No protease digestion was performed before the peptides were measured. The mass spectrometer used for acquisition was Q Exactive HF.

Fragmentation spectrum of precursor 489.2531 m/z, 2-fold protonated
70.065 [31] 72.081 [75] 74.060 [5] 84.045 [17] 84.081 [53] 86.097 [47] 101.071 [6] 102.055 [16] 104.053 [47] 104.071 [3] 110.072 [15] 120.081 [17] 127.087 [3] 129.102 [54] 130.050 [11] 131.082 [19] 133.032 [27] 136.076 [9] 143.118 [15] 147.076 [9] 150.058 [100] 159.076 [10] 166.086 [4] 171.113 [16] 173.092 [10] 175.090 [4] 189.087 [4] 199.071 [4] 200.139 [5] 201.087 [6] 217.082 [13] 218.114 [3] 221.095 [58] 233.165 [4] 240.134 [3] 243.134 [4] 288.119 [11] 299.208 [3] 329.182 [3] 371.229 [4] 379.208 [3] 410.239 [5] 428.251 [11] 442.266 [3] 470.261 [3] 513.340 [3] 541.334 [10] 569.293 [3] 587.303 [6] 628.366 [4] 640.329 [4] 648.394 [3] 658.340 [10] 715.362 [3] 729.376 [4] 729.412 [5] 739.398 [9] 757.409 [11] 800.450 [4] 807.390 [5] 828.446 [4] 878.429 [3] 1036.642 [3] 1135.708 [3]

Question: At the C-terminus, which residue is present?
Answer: Residue: methionine (M).

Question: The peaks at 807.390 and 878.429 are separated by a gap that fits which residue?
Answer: The peaks are 71.039 apart, matching alanine (A) with residue mass 71.037.

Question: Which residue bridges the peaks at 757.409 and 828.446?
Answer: The gap is 71.037, which matches alanine (A), residue mass 71.037.

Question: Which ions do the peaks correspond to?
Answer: y1 = 150.058 | y2 = 221.095 | y7 = 807.390 | y8 = 878.429 | b2 = 171.113 | b3 = 299.208 | b4 = 428.251 | b5 = 541.334 | b6 = 628.366 | b7 = 757.409 | b7^2 = 379.208 | b8 = 828.446 | b4-H2O = 410.239 | b7-H2O = 739.398 | a2 = 143.118 | a5 = 513.340 | a7 = 729.412 | a8 = 800.450 | int. EA-CO = 173.092 | int. SE-CO = 189.087 | int. SE-H2O = 199.071 | int. AK = 200.139 | int. EA = 201.087 | int. SE = 217.082 | int. EI = 243.134 | int. SEA = 288.119 | int. AKE = 329.182 | int. KEI = 371.229 | int. AKEI = 442.266 | imm(V) = 72.081 | imm(E-H2O) = 84.045 | imm(K-NH3) = 84.081 | imm(L/I) = 86.097 | imm(E) = 102.055 | imm(M) = 104.053

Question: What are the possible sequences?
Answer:
1. VAKEISEAM (confidence 99%)

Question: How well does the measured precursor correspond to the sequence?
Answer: theoretical_mz=489.2522; error=+1.8 ppm.